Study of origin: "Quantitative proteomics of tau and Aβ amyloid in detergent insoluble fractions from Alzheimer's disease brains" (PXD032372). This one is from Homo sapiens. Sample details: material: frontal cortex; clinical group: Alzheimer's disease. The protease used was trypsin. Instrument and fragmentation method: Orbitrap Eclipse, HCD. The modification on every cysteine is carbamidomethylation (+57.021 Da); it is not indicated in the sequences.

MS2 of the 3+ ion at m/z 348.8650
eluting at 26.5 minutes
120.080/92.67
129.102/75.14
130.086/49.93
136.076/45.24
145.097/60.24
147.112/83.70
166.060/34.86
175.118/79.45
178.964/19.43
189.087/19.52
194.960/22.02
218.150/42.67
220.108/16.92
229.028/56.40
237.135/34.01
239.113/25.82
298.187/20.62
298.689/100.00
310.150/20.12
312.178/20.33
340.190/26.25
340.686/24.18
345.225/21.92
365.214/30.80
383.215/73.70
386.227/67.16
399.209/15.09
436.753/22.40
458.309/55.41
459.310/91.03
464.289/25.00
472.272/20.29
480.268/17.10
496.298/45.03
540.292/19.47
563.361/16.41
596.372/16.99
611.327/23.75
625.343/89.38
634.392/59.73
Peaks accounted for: 147.112 y1, 218.150 y2, 365.214 y3, 464.289 y4, 563.361 y5, 634.392 y6, 386.227 y7^2+, 436.753 y8^2+, 472.272 y9^2+, 340.686 b7^2+, 129.102 y1-H2O, 130.086 y1-NH3, 145.097 a2, 310.150 int ATH, 120.080 imm F
Matches:
- TATHAVVFAK (confident)
PTMs: none; Chemical formula: C48H77N13O13; Theoretical neutral mass: 1043.5764 Da; Intensity explained: 41%; Bond coverage: 9 of 9; Residues the ladder does not order: none